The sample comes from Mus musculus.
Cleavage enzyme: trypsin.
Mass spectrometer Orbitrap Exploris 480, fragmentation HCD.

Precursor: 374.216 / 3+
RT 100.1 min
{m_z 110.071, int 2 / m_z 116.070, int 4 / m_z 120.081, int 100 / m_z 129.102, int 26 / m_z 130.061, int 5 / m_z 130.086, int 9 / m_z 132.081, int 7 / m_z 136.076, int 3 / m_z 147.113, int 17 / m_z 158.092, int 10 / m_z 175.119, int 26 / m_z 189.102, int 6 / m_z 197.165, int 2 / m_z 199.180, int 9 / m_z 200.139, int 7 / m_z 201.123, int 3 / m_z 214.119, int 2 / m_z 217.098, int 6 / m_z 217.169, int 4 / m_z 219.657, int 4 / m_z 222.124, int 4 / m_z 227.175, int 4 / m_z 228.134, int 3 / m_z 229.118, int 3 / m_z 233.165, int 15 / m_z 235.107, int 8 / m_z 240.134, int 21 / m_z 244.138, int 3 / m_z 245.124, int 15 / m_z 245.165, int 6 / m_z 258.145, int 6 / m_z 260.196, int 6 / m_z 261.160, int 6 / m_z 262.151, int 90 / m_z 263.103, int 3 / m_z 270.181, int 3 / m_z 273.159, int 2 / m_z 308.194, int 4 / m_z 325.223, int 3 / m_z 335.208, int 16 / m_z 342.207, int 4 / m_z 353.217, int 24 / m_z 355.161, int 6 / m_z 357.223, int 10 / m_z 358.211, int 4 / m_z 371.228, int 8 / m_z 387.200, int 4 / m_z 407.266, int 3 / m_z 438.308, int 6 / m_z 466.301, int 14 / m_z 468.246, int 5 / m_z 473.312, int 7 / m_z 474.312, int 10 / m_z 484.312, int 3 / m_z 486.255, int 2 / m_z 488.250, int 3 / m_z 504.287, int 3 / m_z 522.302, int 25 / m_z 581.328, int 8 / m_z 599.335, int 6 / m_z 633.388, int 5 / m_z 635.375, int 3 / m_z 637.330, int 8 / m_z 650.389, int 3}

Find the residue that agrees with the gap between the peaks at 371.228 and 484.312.
Here the gap is 113.084, a match for leucine or isoleucine (L/I) with its residue mass of 113.084.

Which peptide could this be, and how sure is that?
EKLLDFLSR (confidence 0.99)

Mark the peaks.
m/z 120.081: F immonium
m/z 158.092: y1-NH3
m/z 175.119: y1
m/z 199.180: internal LL-CO
m/z 201.123: internal LS
m/z 227.175: internal LL
m/z 229.118: internal LD
m/z 233.165: internal FL-CO
m/z 235.107: internal DF-CO
m/z 240.134: b2-H2O
m/z 244.138: y2-H2O
m/z 245.124: y2-NH3
m/z 258.145: b2
m/z 261.160: internal FL
m/z 262.151: y2
m/z 263.103: internal DF
m/z 353.217: b3-H2O
m/z 357.223: y3-H2O
m/z 358.211: y3-NH3
m/z 371.228: b3
m/z 466.301: b4-H2O
m/z 484.312: b4
m/z 504.287: y4-H2O
m/z 522.302: y4
m/z 581.328: b5-H2O
m/z 599.335: b5
m/z 637.330: y5